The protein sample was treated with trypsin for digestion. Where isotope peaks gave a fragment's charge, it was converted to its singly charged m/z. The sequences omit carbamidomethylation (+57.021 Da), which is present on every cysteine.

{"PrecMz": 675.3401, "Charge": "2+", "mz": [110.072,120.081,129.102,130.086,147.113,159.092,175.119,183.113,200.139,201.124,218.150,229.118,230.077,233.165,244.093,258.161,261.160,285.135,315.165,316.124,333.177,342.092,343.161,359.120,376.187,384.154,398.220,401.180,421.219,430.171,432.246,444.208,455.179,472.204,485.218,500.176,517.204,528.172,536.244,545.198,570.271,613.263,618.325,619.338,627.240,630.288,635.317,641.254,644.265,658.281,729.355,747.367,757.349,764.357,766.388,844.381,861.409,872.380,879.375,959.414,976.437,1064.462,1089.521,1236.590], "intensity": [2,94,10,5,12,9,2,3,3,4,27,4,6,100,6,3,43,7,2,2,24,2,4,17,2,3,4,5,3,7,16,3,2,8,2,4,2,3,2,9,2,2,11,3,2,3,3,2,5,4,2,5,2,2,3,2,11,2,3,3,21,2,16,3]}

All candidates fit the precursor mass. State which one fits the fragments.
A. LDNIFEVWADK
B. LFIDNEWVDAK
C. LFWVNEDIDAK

Choice B, LFIDNEWVDAK. How many b and y ions match? 7 for A, 11 for B and 6 for C.

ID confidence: 99%
Matched peaks:
233.165,a2
120.081,F immonium
261.160,b2
218.150,y2
333.177,y3
976.437,y8
359.120,int(DNE)
1089.521,y9
432.246,y4
147.113,y1
618.325,y5
861.409,y7
129.102,y1-H2O
159.092,W immonium
545.198,int(DNEW)
472.204,int(IDNE)
430.171,int(NEW)
244.093,int(NE)
230.077,int(DN)
130.086,y1-NH3
747.367,y6
401.180,int(WVD)
201.124,y2-NH3
343.161,int(IDN)
229.118,int(ID)
200.139,y2-H2O
959.414,y8-NH3
1236.590,y10
315.165,y3-H2O
729.355,y6-H2O
376.187,int(FID)
844.381,y7-NH3